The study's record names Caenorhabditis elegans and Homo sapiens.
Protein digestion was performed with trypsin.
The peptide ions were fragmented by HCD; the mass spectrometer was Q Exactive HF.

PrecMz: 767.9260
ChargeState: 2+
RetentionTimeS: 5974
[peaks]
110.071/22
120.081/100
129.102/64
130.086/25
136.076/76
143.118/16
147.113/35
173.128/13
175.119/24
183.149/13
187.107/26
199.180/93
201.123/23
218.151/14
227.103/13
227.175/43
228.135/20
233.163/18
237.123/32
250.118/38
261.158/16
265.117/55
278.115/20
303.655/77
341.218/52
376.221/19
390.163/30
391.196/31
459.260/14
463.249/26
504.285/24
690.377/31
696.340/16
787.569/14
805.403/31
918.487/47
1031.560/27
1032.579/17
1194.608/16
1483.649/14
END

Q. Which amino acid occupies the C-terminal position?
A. K, lysine.

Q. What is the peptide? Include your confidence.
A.
1. LLNYLLDNLSGTAK, 99%

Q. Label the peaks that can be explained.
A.
- y1, 147.113
- y2, 218.151
- y4, 376.221
- y5, 463.249
- y7, 690.377
- y8, 805.403
- y9, 918.487
- y10, 1031.560
- b2, 227.175
- b3, 341.218
- b4, 504.285
- y1-H2O, 129.102
- y1-NH3, 130.086
- y2-NH3, 201.123
- a2, 199.180
- LN internal, 228.135
- NY-CO internal, 250.118
- NY internal, 278.115
- LNY internal, 391.196
- imm Y, 136.076

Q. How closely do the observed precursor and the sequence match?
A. The computed m/z is 767.9274; the error is therefore -1.8 ppm.

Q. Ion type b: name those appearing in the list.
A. b2, b3 and b4.